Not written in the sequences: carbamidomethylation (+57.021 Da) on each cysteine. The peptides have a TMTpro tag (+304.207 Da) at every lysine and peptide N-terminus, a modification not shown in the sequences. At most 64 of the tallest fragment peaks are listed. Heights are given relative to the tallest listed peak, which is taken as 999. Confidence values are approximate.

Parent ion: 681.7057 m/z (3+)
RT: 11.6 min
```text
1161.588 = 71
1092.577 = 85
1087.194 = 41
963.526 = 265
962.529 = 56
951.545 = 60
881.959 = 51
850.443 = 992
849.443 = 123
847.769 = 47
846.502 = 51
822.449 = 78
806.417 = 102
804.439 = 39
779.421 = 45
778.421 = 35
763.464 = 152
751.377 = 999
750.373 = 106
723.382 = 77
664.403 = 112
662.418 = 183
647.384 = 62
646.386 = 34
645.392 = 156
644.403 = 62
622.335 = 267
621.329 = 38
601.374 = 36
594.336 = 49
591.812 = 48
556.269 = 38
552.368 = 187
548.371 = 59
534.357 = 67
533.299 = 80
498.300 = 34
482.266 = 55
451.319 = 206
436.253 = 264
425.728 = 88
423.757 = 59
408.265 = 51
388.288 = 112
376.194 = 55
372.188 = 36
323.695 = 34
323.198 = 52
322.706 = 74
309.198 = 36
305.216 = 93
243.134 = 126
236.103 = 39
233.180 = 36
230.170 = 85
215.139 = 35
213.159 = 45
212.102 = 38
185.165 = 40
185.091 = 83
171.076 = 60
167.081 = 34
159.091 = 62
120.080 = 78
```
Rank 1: MWEVLESTTQT[Dehydrated]K (leaning)
Measured neutral mass: 2042.095 Da
Assignments: Imm-W at 159.091 | internal VL-CO at 185.165 | internal QT[Dehydrated] at 212.102 | internal VL at 213.159 | internal LE-CO at 215.139 | internal LE at 243.134 | tag ion at 305.216 | y3-H2O^2+ at 322.706 | y3-NH3^2+ at 323.198 | a1 at 408.265 | y5-H2O^2+ at 423.757 | b1 at 436.253 | y1 at 451.319 | y2 at 534.357 | a2 at 594.336 | b2 at 622.335 | y3-H2O at 644.403 | y3-NH3 at 645.392 | y3 at 662.418 | a3 at 723.382 | b3 at 751.377 | y4 at 763.464 | y11^2+ at 804.439 | a4 at 822.449 | y5-H2O at 846.502 | b4 at 850.443 | y6 at 951.545 | b5 at 963.526 | b6 at 1092.577 | b7-H2O at 1161.588

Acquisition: This one is from Homo sapiens. Recorded for this sample: run type: fraction series; material: spinal cord tissue; extract: high-pH reversed-phase peptide fraction; fraction: 06. Digestion protease: trypsin. Spectra were recorded on Orbitrap Astral using HCD fragmentation.